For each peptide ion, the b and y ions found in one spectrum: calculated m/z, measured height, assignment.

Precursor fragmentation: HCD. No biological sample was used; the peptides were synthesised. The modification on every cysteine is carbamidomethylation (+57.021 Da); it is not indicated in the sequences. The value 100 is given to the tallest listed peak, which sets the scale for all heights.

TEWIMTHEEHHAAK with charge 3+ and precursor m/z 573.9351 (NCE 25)
• 147.113 (2) <y1>
• 218.150 (1) <y2>
• 231.098 (29) <b2>
• 289.187 (1) <y3>
• 417.177 (6) <b3>
• 426.246 (1) <y4>
• 479.728 (1) <y8++>
• 530.252 (6) <y9++>
• 530.261 (6) <b4>
• 563.305 (1) <y5>
• 595.772 (17) <y10++>
• 652.314 (23) <y11++>
• 692.347 (1) <y6>
• 745.354 (100) <y12++>
• 787.346 (1) <b13++>
• 809.875 (6) <y13++>
• 821.390 (2) <y7>
• 958.449 (1) <y8>
• 1059.497 (1) <y9>
• 1190.537 (2) <y10>

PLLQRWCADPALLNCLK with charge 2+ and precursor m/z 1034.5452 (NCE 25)
• 147.113 (2) <y1>
• 260.197 (2) <y2>
• 420.228 (3) <y3>
• 534.270 (11) <y4>
• 647.354 (9) <y5>
• 760.439 (4) <y6>
• 904.950 (11) <b15++>
• 928.528 (100) <y8>
• 954.498 (4) <b7>
• 961.492 (9) <b16++>
• 1025.535 (16) <b8>
• 1140.562 (90) <b9>
• 1421.736 (8) <b12>

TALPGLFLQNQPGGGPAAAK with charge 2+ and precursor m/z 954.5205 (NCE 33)
• 147.113 (8) <y1>
• 173.092 (29) <b2>
• 218.150 (13) <y2>
• 286.176 (8) <b3>
• 289.187 (8) <y3>
• 440.250 (9) <b5>
• 457.277 (11) <y5>
• 514.298 (8) <y6>
• 553.334 (6) <b6>
• 571.320 (9) <y7>
• 628.341 (7) <y8>
• 700.403 (6) <b7>
• 725.394 (100) <y9>
• 811.936 (25) <y17++>
• 853.453 (7) <y10>
• 868.478 (3) <y18++>
• 941.545 (2) <b9>
• 967.496 (19) <y11>
• 1095.554 (18) <y12>
• 1208.638 (17) <y13>
• 1355.707 (16) <y14>
• 1525.812 (4) <y16>
• 1622.865 (9) <y17>

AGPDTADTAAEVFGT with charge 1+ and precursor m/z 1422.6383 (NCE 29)
• 226.119 (2) <b3>
• 324.155 (1) <y3>
• 341.146 (17) <b4>
• 423.224 (2) <y4>
• 442.193 (27) <b5>
• 513.230 (31) <b6>
• 628.257 (47) <b7>
• 729.305 (44) <b8>
• 795.388 (2) <y8>
• 800.342 (68) <b9>
• 871.379 (53) <b10>
• 1000.422 (100) <b11>
• 1099.490 (75) <b12>
• 1246.559 (22) <b13>
• 1294.580 (5) <y13>
• 1303.580 (7) <b14>

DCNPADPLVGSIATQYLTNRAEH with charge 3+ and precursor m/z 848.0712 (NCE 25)
• 156.077 (11) <y1>
• 276.065 (43) <b2>
• 390.108 (21) <b3>
• 487.161 (2) <b4>
• 558.198 (4) <b5>
• 673.225 (5) <b6>
• 727.348 (3) <y6>
• 780.892 (15) <y14++>
• 830.426 (7) <y15++>
• 840.432 (2) <y7>
• 886.968 (2) <y16++>
• 935.495 (88) <y17++>
• 993.008 (21) <y18++>
• 1003.496 (2) <y8>
• 1028.526 (12) <y19++>
• 1077.053 (100) <y20++>
• 1134.074 (24) <y21++>
• 1303.639 (2) <y11>

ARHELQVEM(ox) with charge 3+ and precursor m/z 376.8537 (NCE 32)
• 166.053 (59) <y1>
• 183.106 (14) <b3++>
• 228.146 (29) <b2>
• 247.627 (35) <b4++>
• 304.169 (39) <b5++>
• 365.204 (52) <b3>
• 368.198 (99) <b6++>
• 417.733 (6) <b7++>
• 494.247 (92) <b4>
• 607.331 (100) <b5>
• 735.390 (68) <b6>
• 834.458 (4) <b7>

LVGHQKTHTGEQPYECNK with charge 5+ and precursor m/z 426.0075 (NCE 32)
• 147.113 (16) <y1>
• 213.160 (22) <b2>
• 261.156 (46) <y2>
• 396.876 (18) <b11+++>
• 421.186 (64) <y3>
• 550.229 (100) <y4>
• 594.810 (97) <b11++>
• 658.839 (48) <b12++>
• 713.292 (27) <y5>

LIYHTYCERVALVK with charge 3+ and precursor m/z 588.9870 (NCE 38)
• 147.113 (100) <y1>
• 227.175 (56) <b2>
• 246.181 (33) <y2>
• 359.265 (6) <y3>
• 390.239 (2) <b3>
• 396.208 (2) <b6++>
• 430.302 (7) <y4>
• 527.298 (7) <b4>
• 529.371 (3) <y5>
• 569.308 (12) <y9++>
• 618.795 (13) <b9++>
• 619.832 (35) <y10++>
• 628.345 (4) <b5>
• 668.329 (13) <b10++>
• 685.472 (9) <y6>
• 688.361 (39) <y11++>
• 703.848 (34) <b11++>
• 760.390 (9) <b12++>
• 769.893 (15) <y12++>
• 814.515 (6) <y7>
• 826.435 (2) <y13++>
• 974.545 (24) <y8>
• 1137.609 (37) <y9>
• 1238.656 (62) <y10>
• 1406.688 (4) <b11>

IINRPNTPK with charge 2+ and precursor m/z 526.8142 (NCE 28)
• 147.113 (8) <y1>
• 227.175 (16) <b2>
• 244.166 (78) <y2>
• 341.218 (2) <b3>
• 345.213 (9) <y3>
• 405.235 (11) <b7++>
• 413.730 (7) <y7++>
• 453.761 (5) <b8++>
• 470.272 (28) <y8++>
• 497.319 (14) <b4>
• 556.309 (13) <y5>
• 708.415 (15) <b6>
• 712.410 (3) <y6>
• 809.463 (100) <b7>
• 826.453 (65) <y7>
• 939.537 (16) <y8>

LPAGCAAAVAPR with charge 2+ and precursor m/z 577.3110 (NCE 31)
• 175.119 (12) <y1>
• 211.144 (13) <b2>
• 272.172 (3) <y2>
• 282.181 (12) <b3>
• 339.203 (3) <b4>
• 343.209 (8) <y3>
• 442.277 (6) <y4>
• 472.243 (3) <y10++>
• 513.314 (5) <y5>
• 520.769 (100) <y11++>
• 584.352 (13) <y6>
• 641.308 (4) <b7>
• 655.389 (11) <y7>
• 712.345 (4) <b8>
• 815.419 (10) <y8>
• 872.441 (24) <y9>
• 943.478 (27) <y10>
• 1040.531 (6) <y11>